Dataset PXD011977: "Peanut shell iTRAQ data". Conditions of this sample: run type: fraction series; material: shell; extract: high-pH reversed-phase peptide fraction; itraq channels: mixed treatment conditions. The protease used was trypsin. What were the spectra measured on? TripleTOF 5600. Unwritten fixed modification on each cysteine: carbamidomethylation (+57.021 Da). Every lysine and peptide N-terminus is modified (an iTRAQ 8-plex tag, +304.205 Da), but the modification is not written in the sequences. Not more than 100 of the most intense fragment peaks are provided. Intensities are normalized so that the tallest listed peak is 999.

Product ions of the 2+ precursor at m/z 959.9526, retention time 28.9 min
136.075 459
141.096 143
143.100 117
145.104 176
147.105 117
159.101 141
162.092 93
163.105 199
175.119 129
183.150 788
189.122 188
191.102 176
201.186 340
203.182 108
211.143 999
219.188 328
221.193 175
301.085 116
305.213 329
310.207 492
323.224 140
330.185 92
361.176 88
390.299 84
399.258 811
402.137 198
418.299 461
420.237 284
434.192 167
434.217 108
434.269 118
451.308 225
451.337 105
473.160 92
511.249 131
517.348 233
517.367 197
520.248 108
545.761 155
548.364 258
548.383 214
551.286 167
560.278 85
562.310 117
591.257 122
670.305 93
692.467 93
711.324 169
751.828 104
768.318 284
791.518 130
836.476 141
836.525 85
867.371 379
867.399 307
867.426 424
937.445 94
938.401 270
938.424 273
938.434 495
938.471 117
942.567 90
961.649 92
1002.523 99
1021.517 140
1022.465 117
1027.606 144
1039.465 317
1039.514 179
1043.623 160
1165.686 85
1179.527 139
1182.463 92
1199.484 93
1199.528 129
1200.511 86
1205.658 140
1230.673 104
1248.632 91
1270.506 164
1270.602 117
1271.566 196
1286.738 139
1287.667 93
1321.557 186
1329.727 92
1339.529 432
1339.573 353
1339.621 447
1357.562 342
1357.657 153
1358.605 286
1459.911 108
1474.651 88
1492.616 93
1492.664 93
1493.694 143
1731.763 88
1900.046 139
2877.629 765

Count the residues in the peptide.
The peptide has 15 residues.

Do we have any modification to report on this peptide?
Yes; deamidation on N1.

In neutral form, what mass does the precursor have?
In daltons, 1917.891, from (m/z − 1.00728) × 2.

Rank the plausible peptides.
N[Deamidated]MCGVATCASYPIVA - very strong

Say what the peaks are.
{"imm. Y": 136.075, "y2": 189.122, "whole tag": 305.213, "y4": 399.258, "b1": 420.237, "b2": 551.286, "y5": 562.310, "b3": 711.324, "b4": 768.318, "b5": 867.399, "b6": 938.434, "b7-NH3": 1022.465, "b7": 1039.465, "b8-NH3": 1182.463, "b8": 1199.528, "b10-H2O": 1339.573, "b10": 1357.562}

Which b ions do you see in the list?
b1, b2, b3, b4, b5, b6, b7, b8 and b10.

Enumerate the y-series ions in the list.
y2, y4 and y5.

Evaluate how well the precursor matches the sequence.
Calculated m/z 959.9543 implies an error of -1.8 ppm.

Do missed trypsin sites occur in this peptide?
None were missed.